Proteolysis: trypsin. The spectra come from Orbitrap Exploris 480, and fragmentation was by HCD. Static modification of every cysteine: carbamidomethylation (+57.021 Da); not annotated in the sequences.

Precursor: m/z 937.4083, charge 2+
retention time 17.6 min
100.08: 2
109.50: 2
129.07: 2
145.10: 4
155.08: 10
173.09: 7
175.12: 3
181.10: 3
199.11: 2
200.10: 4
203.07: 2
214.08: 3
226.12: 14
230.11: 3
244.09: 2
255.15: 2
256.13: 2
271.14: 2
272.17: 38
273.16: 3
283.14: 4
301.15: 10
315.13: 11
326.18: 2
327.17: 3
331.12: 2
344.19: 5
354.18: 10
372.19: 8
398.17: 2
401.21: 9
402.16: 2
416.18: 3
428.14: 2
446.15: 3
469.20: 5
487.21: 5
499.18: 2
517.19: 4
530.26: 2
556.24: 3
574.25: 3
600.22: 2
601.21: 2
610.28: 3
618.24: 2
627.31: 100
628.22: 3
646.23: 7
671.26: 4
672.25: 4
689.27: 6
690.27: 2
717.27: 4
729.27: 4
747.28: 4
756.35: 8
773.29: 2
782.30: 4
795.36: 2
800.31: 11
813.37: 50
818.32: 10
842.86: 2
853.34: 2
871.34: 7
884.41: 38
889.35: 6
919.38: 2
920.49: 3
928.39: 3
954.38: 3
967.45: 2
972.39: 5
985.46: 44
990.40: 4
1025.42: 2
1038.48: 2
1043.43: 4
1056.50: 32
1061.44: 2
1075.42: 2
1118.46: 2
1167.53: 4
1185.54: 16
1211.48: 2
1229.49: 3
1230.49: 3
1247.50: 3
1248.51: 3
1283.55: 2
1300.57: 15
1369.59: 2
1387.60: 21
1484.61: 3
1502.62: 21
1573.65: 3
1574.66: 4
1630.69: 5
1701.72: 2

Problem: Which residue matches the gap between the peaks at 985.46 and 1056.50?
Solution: The observed gap, 71.04, agrees with the residue mass of alanine (A), 71.04.

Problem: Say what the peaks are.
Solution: y1 +R (175.12); y2 +P (272.17); y3 +E (401.21); y4 +E (530.26); y5 +P (627.31); y6 +E (756.35); y7 +G (813.37); y8 +A (884.41); y9 +T (985.46); y10 +A (1056.50); y11 +E (1185.54); y12 +D (1300.57); y13 +S (1387.60); y14 +D (1502.62); y15 +A (1573.65); y16 +G (1630.69); y17 +A (1701.72); b2 +AT (173.09); b4 +AG (301.15); b5 +A (372.19); b6 +D (487.21); b7 +S (574.25); b8 +D (689.27); b9 +E (818.32); b10 +A (889.35); b11 +T (990.40); b12 +A (1061.44); b13 +G (1118.46); b14 +E (1247.50); y2-NH3 (255.15); y5-NH3 (610.28); y7-H2O (795.36); y9-H2O (967.45); y10-H2O (1038.48); y11-H2O (1167.53); y12-NH3 (1283.55); y13-H2O (1369.59); y14-H2O (1484.61); b2-H2O (155.08); b3-H2O (226.12); b4-H2O (283.14); b5-H2O (354.18); b6-H2O (469.20); b7-H2O (556.24); b8-H2O (671.26); b9-H2O (800.31); b10-H2O (871.34); b11-H2O (972.39); b12-H2O (1043.43); b14-H2O (1229.49); a2 (145.10); a4 (273.16); a5 (344.19); parent-H2O++ (928.39); internal AG (129.07); internal AGA (200.10); internal DS (203.07); internal TAG (230.11); internal GAD (244.09); internal AGAD (315.13); internal GADS (331.12); b14-H2O iso1 (1230.49); b14 iso1 (1248.51); y15 iso1 (1574.66)

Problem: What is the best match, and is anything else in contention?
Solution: ATAGADSDEATAGEPEEPR
P(correct): 0.99
Alternatives: none found

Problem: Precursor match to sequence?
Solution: Error in ppm: +2.5 (calculated m/z 937.4059).

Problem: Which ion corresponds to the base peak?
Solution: For m/z 627.31, the assignment is y5: the last 5 residues (PEEPR), charge 1+.

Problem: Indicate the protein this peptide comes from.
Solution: DNA gyrase subunit B (gyrB, D6BBQ6, Streptomyces albidoflavus), residues 253 to 271.